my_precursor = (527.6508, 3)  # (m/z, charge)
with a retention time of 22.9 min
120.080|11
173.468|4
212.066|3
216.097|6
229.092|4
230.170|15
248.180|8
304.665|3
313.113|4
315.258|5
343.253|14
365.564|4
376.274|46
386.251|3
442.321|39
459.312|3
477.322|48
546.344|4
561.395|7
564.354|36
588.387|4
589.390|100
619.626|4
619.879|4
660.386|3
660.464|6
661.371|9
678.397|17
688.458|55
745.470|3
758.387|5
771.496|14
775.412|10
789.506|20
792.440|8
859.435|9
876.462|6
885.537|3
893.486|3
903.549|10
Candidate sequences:
1) [TMT6plex]-IVFVTNNSTK[TMT6plex] [almost certain, 99%]
Molecular formula: C66[13C]8H123N15[15N]2O20
Precursor mass error: -2.1 ppm
Share of listed intensity explained: 90%
Backbone bonds with an ion: 9 of 9
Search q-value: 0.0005
Protein match: 4-nitrophenylphosphatase (CTHT_0025390, G0S5Y7)
Organism: Chaetomium thermophilum
Measured neutral mass: 1579.931 Da
Order not shown by the fragments: none
Explained peaks:
m/z 376.274: y(1)
m/z 477.322: y(2)
m/z 564.354: y(3)
m/z 678.397: y(4)
m/z 792.440: y(5)
m/z 893.486: y(6)
m/z 343.253: b(1)
m/z 442.321: b(2)
m/z 589.390: b(3)
m/z 688.458: b(4)
m/z 789.506: b(5)
m/z 903.549: b(6)
m/z 459.312: y(2)-H2O
m/z 546.344: y(3)-H2O
m/z 660.386: y(4)-H2O
m/z 661.371: y(4)-NH3
m/z 775.412: y(5)-NH3
m/z 876.462: y(6)-NH3
m/z 771.496: b(5)-H2O
m/z 885.537: b(6)-H2O
m/z 315.258: a(1)
m/z 561.395: a(3)
m/z 660.464: a(4)
m/z 216.097: internal TN
m/z 229.092: internal NN
m/z 120.080: imm F
m/z 230.170: whole tag

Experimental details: Sample organism: Thermochaetoides thermophila. Sample conditions: strain: CGMCC 3.17990; material: mycelium; medium: CCM medium; time: 3 days growth; temperature: 30, 50 and 55 °C mixed in one TMT set; fraction: 12. Peptides were generated by digestion with trypsin. Measured on Q Exactive Plus (HCD).